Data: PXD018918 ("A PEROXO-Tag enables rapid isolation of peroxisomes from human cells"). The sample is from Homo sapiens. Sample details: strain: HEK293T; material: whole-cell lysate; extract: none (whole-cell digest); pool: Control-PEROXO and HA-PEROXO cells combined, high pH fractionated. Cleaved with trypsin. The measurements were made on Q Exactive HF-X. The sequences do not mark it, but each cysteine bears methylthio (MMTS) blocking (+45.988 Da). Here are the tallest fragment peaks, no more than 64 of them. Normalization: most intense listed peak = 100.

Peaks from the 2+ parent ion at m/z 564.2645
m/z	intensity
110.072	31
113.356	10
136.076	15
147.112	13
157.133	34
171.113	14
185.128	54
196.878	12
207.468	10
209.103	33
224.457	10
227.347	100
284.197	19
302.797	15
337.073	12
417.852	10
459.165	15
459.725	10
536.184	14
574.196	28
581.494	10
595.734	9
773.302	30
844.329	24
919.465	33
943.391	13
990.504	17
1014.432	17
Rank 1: LGICLDYER
Assignment confidence: 90%
Chemical formula: C48H78N12O15S2
Calculated monoisotopic mass: 1126.5151 Da
Precursor error: -0.6 ppm
Intensity explained: 15%
Bonds covered: 3 of 8
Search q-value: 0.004
Protein: Tripartite motif-containing protein 46 (TRIM46, Q7Z4K8)
Organism: Homo sapiens
Fragment annotation: {"y6": 844.33, "y8": 1014.43, "b2": 171.11, "b3": 284.20, "immonium Y": 136.08}